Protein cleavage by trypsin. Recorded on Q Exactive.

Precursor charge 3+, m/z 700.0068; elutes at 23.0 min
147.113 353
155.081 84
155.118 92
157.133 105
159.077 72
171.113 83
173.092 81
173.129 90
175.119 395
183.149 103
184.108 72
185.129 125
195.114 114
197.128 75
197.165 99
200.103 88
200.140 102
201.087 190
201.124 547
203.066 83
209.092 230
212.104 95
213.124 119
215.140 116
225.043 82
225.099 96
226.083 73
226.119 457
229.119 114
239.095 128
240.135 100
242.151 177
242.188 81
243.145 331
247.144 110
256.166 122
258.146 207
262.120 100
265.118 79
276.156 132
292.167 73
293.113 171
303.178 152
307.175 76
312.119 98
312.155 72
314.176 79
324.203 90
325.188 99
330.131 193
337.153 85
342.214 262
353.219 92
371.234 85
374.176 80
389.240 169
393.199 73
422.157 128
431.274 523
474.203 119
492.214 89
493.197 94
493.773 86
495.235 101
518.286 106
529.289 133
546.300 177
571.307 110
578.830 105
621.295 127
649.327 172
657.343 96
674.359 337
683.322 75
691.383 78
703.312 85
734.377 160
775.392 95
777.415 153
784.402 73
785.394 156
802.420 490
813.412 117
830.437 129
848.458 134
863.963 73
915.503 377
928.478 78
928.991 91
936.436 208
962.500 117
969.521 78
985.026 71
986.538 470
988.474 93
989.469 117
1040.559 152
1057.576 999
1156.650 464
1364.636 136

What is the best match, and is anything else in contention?
KYEEALSDAENAKMELEK
Reliability: 99%
Runners-up: none found

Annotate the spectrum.
147.113 -> y1, 258.146 -> y2-18, 276.156 -> y2, 292.167 -> b2, 371.234 -> y3-18, 389.240 -> y3, 495.235 -> b9-18^2, 518.286 -> y4, 621.295 -> b5, 649.327 -> y5, 734.377 -> b6, 777.415 -> y6, 830.437 -> y7-18, 848.458 -> y7, 936.436 -> b8, 962.500 -> y8, 989.469 -> b9-18, 1364.636 -> y12

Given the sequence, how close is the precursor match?
By calculation the m/z is 700.0051, which means an error of +2.4 ppm.